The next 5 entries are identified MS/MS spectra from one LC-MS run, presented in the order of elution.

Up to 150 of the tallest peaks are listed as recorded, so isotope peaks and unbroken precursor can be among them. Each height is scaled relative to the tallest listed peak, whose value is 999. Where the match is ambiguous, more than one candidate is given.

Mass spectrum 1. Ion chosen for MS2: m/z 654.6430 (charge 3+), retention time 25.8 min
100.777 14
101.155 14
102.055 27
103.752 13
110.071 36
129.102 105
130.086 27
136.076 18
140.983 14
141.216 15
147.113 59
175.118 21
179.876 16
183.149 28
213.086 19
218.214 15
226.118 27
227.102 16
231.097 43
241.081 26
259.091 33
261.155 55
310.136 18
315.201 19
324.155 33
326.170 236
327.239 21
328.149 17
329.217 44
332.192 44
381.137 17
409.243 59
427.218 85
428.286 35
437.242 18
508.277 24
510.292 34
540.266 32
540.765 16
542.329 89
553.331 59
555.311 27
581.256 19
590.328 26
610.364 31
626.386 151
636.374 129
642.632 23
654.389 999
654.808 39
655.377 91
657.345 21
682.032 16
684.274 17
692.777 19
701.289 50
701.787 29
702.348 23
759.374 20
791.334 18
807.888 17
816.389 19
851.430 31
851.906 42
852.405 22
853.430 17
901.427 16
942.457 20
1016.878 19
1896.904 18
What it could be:
- EEANNSSHHQGIDPIANK as its M+1 isotope, 99%
Molecular formula: C80H125N27O31; Intensity explained: 29%
Interpreted peaks: [(147.113, "y1"), (261.155, "y2"), (332.192, "y3"), (542.329, "y5"), (657.345, "y6"), (702.348, "y13^2"), (759.374, "y14^2"), (816.389, "y15^2"), (851.906, "y16^2"), (259.091, "b2"), (129.102, "y1-H2O"), (130.086, "y1-NH3"), (807.888, "y15-NH3^2"), (241.081, "b2-H2O"), (701.289, "b13-H2O^2"), (102.055, "a1"), (231.097, "a2"), (326.170, "int(IDP)"), (110.071, "H immonium"), (701.787, "b13-H2O^2 iso1"), (852.405, "y16^2 iso1")]

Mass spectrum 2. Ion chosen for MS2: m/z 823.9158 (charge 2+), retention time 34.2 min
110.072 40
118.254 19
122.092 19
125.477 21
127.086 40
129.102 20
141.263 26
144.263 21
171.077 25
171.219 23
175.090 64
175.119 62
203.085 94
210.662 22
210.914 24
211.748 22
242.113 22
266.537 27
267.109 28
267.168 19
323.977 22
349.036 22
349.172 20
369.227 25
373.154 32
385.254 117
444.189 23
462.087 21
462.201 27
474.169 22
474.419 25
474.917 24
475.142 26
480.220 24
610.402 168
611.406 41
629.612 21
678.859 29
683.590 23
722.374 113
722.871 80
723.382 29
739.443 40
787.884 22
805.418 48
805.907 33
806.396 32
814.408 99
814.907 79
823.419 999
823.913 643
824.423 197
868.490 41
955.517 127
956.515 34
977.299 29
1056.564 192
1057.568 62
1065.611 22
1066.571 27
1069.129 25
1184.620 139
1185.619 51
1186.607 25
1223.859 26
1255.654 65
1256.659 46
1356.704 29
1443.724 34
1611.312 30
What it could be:
- AMSTAQTSEEPKPLR as its M+1 isotope, 99%
Molecular formula: C68H116N20O25S; Intensity explained: 40%
Interpreted peaks: [(175.119, "y1"), (385.254, "y3"), (610.402, "y5"), (739.443, "y6"), (868.490, "y7"), (955.517, "y8"), (1056.564, "y9"), (1184.620, "y10"), (1255.654, "y11"), (1356.704, "y12"), (678.859, "y12^2"), (1443.724, "y13"), (722.374, "y13^2"), (787.884, "y14^2"), (203.085, "b2"), (462.201, "b5"), (373.154, "b4-H2O"), (444.189, "b5-H2O"), (175.090, "a2"), (814.408, "precursor-H2O^2"), (611.406, "y5 iso1"), (722.871, "y13^2 iso1"), (814.907, "precursor-H2O^2 iso1"), (956.515, "y8 iso1"), (1057.568, "y9 iso1"), (1185.619, "y10 iso1"), (1256.659, "y11 iso1")]

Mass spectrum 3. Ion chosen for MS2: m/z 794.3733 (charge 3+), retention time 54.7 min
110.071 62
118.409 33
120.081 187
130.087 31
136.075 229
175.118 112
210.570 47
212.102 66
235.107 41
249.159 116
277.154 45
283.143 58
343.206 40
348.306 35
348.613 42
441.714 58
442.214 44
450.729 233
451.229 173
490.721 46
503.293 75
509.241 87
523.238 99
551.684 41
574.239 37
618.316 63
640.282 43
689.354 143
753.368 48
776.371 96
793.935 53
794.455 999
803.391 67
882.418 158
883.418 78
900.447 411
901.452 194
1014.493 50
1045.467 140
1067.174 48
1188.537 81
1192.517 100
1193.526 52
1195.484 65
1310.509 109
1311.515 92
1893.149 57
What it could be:
- VLHQQM[+15.9949]EYFSSNPNADTINR as its M+1 isotope, 90%
- VLH[+15.9949]QQMEYFSSNPNADTINR as its M+1 isotope, 10%
These differ only in where the modification sits.
Molecular formula: C101H154N30O35S; Intensity explained: 58%
Interpreted peaks for the leading candidate: [(175.118, "y1"), (503.293, "y4"), (618.316, "y5"), (689.354, "y6"), (803.391, "y7"), (900.447, "y8"), (450.729, "y8^2"), (1014.493, "y9"), (1188.537, "y11"), (753.368, "b6"), (882.418, "b7"), (441.714, "b7^2"), (1045.467, "b8"), (523.238, "b8^2"), (1192.517, "b9"), (640.282, "b10^2"), (212.102, "int(NP)"), (235.107, "int(FS)"), (110.071, "H immonium"), (120.081, "F immonium"), (136.075, "Y immonium"), (442.214, "b7^2 iso1"), (451.229, "y8^2 iso1"), (883.418, "b7 iso1"), (901.452, "y8 iso1"), (1193.526, "b9 iso1")]

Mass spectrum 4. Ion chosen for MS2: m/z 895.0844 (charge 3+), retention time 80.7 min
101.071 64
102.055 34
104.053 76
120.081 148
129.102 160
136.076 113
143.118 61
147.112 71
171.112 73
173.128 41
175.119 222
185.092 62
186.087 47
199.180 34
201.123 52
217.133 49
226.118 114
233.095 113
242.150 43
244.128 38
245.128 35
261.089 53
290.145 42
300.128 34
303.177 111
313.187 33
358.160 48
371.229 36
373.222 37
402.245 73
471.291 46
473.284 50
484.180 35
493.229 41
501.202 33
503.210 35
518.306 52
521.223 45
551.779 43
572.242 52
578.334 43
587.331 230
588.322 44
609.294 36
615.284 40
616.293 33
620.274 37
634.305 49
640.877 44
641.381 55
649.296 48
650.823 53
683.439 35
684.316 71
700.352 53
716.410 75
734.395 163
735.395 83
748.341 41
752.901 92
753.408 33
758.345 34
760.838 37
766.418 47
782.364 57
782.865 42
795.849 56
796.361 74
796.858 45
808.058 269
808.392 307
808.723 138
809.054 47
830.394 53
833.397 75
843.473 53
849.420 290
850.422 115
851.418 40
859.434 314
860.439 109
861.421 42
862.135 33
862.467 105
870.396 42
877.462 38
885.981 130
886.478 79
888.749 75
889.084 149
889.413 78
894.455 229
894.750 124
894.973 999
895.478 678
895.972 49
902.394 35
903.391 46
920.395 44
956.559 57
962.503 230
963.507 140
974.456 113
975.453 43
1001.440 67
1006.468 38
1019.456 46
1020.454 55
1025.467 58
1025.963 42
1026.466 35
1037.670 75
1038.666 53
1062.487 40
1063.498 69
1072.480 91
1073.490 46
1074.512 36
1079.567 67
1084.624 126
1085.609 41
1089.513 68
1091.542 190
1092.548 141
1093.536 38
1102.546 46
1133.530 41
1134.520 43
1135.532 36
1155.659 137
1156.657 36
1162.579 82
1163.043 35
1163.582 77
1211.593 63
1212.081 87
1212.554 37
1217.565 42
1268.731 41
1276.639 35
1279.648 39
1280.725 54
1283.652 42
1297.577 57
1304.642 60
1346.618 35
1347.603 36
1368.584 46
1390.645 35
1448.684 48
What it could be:
- EMPFKDQDVFVEDKDPMLVEDR as its M+1 isotope, 90%
Molecular formula: C117H180N28O40S2; Intensity explained: 27%
Interpreted peaks: [(175.119, "y1"), (290.145, "y2"), (859.434, "y7"), (974.456, "y8"), (1102.546, "y9"), (551.779, "y9^2"), (1217.565, "y10"), (609.294, "y10^2"), (1346.618, "y11"), (1025.467, "y17^2"), (1089.513, "y18^2"), (1163.043, "y19^2"), (1211.593, "y20^2"), (808.058, "y20^3"), (261.089, "b2"), (748.341, "b6"), (615.284, "b5-H2O"), (1072.480, "b9-H2O"), (903.391, "b15-H2O^2"), (102.055, "a1"), (233.095, "a2"), (888.749, "precursor-H2O^3"), (889.084, "precursor-NH3^3"), (894.750, "precursor^3"), (373.222, "int(PFK)"), (101.071, "Q immonium"), (104.053, "M immonium"), (120.081, "F immonium"), (616.293, "b5-H2O iso1"), (808.392, "y20^3 iso1"), (808.723, "y20^3 iso2"), (809.054, "y20^3 iso3"), (860.439, "y7 iso1"), (889.413, "precursor-NH3^3 iso1"), (975.453, "y8 iso1"), (1025.963, "y17^2 iso1"), (1026.466, "y17^2 iso2"), (1073.490, "b9-H2O iso1")]

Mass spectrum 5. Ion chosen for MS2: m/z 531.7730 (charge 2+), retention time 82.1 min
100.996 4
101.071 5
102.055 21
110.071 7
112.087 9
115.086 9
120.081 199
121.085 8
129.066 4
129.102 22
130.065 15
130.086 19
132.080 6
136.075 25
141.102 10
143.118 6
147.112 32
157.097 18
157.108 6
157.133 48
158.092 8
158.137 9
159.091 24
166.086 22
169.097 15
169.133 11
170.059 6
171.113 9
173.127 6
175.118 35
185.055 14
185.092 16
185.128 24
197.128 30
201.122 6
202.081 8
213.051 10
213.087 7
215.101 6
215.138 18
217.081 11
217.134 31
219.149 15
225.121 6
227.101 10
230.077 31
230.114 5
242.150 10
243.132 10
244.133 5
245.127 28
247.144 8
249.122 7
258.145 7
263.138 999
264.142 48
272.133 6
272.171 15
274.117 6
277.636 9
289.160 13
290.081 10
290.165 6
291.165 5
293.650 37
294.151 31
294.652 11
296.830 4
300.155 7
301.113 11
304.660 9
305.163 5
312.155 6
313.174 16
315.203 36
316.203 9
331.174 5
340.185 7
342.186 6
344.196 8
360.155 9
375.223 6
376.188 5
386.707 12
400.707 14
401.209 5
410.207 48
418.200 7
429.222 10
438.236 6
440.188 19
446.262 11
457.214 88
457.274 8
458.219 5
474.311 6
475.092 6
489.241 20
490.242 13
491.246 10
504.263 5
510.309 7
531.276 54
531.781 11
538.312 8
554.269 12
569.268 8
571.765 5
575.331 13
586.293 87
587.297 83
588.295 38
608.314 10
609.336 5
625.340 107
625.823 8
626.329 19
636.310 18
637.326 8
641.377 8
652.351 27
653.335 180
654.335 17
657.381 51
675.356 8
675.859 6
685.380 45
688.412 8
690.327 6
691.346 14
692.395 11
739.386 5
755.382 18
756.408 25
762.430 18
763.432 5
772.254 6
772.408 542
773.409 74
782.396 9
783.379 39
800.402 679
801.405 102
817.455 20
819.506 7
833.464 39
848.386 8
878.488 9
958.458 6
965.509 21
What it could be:
- DNARPVFPF, 99%
Molecular formula: C50H71N13O13; Intensity explained: 69%
Interpreted peaks: [(166.086, "y1"), (263.138, "y2"), (410.207, "y3"), (762.430, "y6"), (833.464, "y7"), (230.077, "b2"), (301.113, "b3"), (457.214, "b4"), (554.269, "b5"), (277.636, "b5^2"), (653.335, "b6"), (800.402, "b7"), (400.707, "b7^2"), (245.127, "y2-H2O"), (213.051, "b2-NH3"), (440.188, "b4-NH3"), (636.310, "b6-NH3"), (782.396, "b7-H2O"), (783.379, "b7-NH3"), (202.081, "a2"), (429.222, "a4"), (625.340, "a6"), (772.408, "a7"), (169.133, "int(PV-CO)"), (197.128, "int(PV)"), (219.149, "int(VF-CO)"), (247.144, "int(VF)"), (342.186, "int(NAR)"), (344.196, "int(PVF)"), (112.087, "R-NH3 immonium"), (120.081, "F immonium"), (121.085, "F immonium iso1"), (264.142, "y2 iso1"), (401.209, "b7^2 iso1"), (458.219, "b4 iso1"), (654.335, "b6 iso1"), (763.432, "y6 iso1"), (773.409, "a7 iso1"), (801.405, "b7 iso1")]

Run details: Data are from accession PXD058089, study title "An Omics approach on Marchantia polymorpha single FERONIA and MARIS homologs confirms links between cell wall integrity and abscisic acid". Taxonomy: Marchantia polymorpha. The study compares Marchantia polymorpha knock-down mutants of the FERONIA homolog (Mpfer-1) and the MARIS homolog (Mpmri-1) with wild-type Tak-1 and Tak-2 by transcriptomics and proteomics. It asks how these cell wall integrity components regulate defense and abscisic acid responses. Sample details: run type: fraction series; material: thallus with rhizoids; pooled conditions: Tak-1, Tak-2, Mpfer-1, Mpmri-1; extract: strong cation exchange fractionation; fraction: SCX fraction 7. The peptides result from digestion with trypsin. The spectra come from Q Exactive Plus, and fragmentation was by HCD.